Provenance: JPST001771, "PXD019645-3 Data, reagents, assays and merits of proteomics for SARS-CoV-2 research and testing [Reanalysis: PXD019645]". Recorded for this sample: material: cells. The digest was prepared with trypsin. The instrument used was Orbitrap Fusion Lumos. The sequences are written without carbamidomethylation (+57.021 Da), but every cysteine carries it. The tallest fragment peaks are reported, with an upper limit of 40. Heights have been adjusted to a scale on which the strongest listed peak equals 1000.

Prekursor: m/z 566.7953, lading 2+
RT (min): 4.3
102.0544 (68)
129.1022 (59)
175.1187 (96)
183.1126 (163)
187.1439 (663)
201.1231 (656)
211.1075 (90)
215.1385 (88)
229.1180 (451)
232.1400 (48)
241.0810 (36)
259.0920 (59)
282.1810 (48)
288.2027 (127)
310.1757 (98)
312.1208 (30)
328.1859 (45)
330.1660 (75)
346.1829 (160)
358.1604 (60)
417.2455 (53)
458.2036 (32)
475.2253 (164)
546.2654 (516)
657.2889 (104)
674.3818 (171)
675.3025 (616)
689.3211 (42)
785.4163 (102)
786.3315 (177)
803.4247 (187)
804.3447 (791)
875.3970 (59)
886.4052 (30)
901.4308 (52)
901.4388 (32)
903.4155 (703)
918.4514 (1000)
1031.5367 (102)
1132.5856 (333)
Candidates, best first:
1) TIDEKEELR (very strong, 99%)
Precursor mass error: -1.0 ppm
Share of listed intensity explained: 38%
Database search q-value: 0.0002
Peak labels:
102.0544 (68) imm. E
129.1022 (59) ?
175.1187 (96) y1
183.1126 (163) ?
187.1439 (663) a2
201.1231 (656) ?
211.1075 (90) ?
215.1385 (88) b2
229.1180 (451) ?
232.1400 (48) ?
241.0810 (36) ?
259.0920 (59) ?
282.1810 (48) ?
288.2027 (127) y2
310.1757 (98) ?
312.1208 (30) ?
328.1859 (45) ?
330.1660 (75) b3
346.1829 (160) ?
358.1604 (60) int IDE
417.2455 (53) y3
458.2036 (32) ?
475.2253 (164) ?
546.2654 (516) ?
657.2889 (104) ?
674.3818 (171) y5
675.3025 (616) ?
689.3211 (42) ?
785.4163 (102) y6-H2O
786.3315 (177) ?
803.4247 (187) y6
804.3447 (791) ?
875.3970 (59) ?
886.4052 (30) ?
901.4308 (52) y7-NH3
901.4388 (32) ?
903.4155 (703) ?
918.4514 (1000) y7
1031.5367 (102) y8
1132.5856 (333) p